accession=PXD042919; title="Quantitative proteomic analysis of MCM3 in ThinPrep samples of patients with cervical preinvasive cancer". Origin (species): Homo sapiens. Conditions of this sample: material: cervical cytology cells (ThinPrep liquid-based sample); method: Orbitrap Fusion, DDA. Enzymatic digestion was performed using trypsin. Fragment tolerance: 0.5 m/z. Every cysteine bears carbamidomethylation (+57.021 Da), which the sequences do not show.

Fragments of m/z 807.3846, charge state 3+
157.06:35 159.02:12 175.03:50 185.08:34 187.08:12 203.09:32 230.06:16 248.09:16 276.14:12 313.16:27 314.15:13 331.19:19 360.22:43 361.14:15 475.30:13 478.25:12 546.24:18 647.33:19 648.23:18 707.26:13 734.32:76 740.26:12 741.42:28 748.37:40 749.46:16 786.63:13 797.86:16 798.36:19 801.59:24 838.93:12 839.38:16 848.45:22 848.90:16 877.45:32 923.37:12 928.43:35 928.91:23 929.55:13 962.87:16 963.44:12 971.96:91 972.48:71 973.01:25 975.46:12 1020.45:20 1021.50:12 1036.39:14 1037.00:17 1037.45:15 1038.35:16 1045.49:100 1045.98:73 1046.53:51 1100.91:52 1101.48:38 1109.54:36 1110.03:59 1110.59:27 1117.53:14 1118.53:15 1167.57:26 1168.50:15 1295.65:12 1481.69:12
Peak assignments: y_3 +GRK = 360.22, y_4 +D = 475.30, y_5 +A = 546.24, y_6 +T = 647.33, y_7 +T = 748.37, y_8 +E = 877.45, y_9 +E(+14.02) = 1020.45, y_10 +F = 1167.57, y_11 +K = 1295.65, y_13 +GE = 1481.69, y_13^2 = 741.42, y_14^2 +L = 797.86, y_15^2 +T = 848.45, y_16^2 +C = 928.43, y_17^2 +S = 971.96, y_18^2 +F = 1045.49, y_19^2 +Q = 1109.54, y_19^3 = 740.26, b_2 +TT = 203.09, b_3 +Q = 331.19, b_4 +F = 478.25, y_15-H2O^2 = 839.38, b_2-H2O = 185.08, b_3-H2O = 313.16, b_6-H2O = 707.26, a_2 = 175.03, precursor-H2O^3 = 801.59, y_3 M+1 = 361.14, y_7 M+1 = 749.46, y_9 M+1 = 1021.50, y_10 M+1 = 1168.50
Call: TTQFSCTLGEKFE(+14.02)ETTADGRK
Posterior probability: 85%
Lower-ranked matches: TTQFSCTLGEKFEE(+14.02)TTADGRK [5%]
The peaks do not settle the modification site.
Monoisotopic mass: 2419.1326 Da
Error: -0.2 ppm
Bonds covered: 16 of 20
From protein: Fatty acid-binding protein 5 (FABP5, Q01469)
Position in protein: 62-82
Organism: Homo sapiens
Neutral mass: 2419.132 Da
Residues the ladder does not order: G9-E10, G19-K21